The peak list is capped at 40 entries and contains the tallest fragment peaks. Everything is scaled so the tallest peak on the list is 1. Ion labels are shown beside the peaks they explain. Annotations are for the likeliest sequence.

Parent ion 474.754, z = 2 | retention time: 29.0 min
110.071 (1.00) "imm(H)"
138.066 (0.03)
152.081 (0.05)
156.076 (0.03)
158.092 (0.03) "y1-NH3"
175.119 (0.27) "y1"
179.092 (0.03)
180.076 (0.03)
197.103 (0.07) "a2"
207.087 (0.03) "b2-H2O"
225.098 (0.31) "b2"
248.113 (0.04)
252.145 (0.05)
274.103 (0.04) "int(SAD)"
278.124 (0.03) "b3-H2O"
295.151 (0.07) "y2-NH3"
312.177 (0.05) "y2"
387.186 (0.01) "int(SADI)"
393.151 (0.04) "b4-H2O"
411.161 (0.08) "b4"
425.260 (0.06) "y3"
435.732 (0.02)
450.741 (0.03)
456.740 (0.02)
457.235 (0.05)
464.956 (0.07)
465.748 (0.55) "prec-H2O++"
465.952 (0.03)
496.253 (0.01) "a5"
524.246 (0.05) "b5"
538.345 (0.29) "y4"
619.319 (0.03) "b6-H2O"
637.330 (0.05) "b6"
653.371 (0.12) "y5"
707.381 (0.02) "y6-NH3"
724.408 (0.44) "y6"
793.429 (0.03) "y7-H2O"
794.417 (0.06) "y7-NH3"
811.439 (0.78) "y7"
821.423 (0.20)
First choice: HSADIIHR
Certainty: very high
Not ruled out: n/a
PTMs: none
Molecular formula: C40H65N15O12
Protein match: Mitogen-activated protein kinase 14 (MAPK14, Q16539)
Location: 142-149
Species: Homo sapiens
Neutral mass: 947.493 Da
Residues whose order the peaks leave open: none

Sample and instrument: In terms of species, the sample is from Homo sapiens. Peptides were fragmented with HCD.